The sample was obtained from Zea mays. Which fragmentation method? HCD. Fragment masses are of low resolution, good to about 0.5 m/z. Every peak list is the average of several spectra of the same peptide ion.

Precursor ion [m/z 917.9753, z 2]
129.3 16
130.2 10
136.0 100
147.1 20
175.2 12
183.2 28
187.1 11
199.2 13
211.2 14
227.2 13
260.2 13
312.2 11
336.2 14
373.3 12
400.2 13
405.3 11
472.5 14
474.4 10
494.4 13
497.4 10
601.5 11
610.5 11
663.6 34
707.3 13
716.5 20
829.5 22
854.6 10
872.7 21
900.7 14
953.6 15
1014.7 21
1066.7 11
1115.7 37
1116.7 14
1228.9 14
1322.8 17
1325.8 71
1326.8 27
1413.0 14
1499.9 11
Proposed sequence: DGYSSPLTNAIDEVLIK, firm, 99%
PTMs: none; Theoretical neutral mass: 1833.9360 Da; Share of listed intensity explained: 68%; Order not fixed by the main ion series: D1-Y3
Explained peaks:
imm Y: 136.0
y12: 1325.8
y10: 1115.7
y12++: 663.6
y12 isotope: 1326.8
y7: 829.5
y9: 1014.7
y6: 716.5
y1: 147.1
y1-H2O: 129.3
y8: 900.7
y11: 1228.9
y10 isotope: 1116.7
b3: 336.2
y13: 1413.0
y4: 472.5
y2: 260.2
y13++: 707.3
y3: 373.3
y14: 1499.9
b4-H2O: 405.3
y5: 601.5